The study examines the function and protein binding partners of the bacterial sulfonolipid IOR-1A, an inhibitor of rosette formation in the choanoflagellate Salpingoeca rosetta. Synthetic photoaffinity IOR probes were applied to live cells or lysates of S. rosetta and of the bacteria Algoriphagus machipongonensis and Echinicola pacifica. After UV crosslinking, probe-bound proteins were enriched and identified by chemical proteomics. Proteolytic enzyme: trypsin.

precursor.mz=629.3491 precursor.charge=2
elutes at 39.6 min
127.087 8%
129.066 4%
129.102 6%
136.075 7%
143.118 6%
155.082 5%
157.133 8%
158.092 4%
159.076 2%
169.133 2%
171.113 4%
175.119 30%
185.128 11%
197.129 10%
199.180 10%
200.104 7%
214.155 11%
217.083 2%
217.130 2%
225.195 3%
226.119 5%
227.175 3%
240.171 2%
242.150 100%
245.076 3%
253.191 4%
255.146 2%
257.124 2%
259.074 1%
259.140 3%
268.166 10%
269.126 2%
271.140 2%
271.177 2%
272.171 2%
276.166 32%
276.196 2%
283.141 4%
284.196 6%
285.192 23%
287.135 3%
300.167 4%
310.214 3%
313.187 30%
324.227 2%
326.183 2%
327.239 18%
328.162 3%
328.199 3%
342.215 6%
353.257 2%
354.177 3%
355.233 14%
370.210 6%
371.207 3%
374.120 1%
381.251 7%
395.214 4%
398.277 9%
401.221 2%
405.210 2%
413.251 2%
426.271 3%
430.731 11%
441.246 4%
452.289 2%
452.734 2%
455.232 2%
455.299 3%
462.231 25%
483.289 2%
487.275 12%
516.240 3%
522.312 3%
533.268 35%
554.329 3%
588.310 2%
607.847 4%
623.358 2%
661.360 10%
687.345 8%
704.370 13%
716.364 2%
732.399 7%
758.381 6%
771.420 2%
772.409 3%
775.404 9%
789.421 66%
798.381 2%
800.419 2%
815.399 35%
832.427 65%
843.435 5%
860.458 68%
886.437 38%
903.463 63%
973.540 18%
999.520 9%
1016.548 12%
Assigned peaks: {"y1": 175.119, "y2": 276.166, "y3": 405.210, "y4": 462.231, "y5": 533.268, "y6": 704.370, "y7": 775.404, "y8": 832.427, "y9": 903.463, "y10": 1016.548, "b2": 129.066, "b3": 242.150, "b4": 355.233, "b5": 426.271, "b6": 483.289, "b7": 554.329, "y1-NH3": 158.092, "y2-NH3": 259.140, "y5-NH3": 516.240, "y6-NH3": 687.345, "y7-NH3": 758.381, "y8-NH3": 815.399, "y9-NH3": 886.437, "y10-NH3": 999.520, "a3": 214.155, "a4": 327.239, "a5": 398.277, "a6": 455.299, "GI-CO internal": 143.118, "IA-CO internal": 157.133, "GI internal": 171.113, "IA internal": 185.128, "II-CO internal": 199.180, "AGA internal": 200.104, "II internal": 227.175, "GII internal": 284.196, "GAK(carb) internal": 300.167, "IAGA internal": 313.187}
Candidates: {"AGIIAGAK(carb)AGETR": "90%"}
Monoisotopic mass: 1256.6837 Da; Error: -0.0 ppm; Backbone bonds with an ion: 11 of 12; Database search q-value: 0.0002; Residues whose order the peaks leave open: A1-G2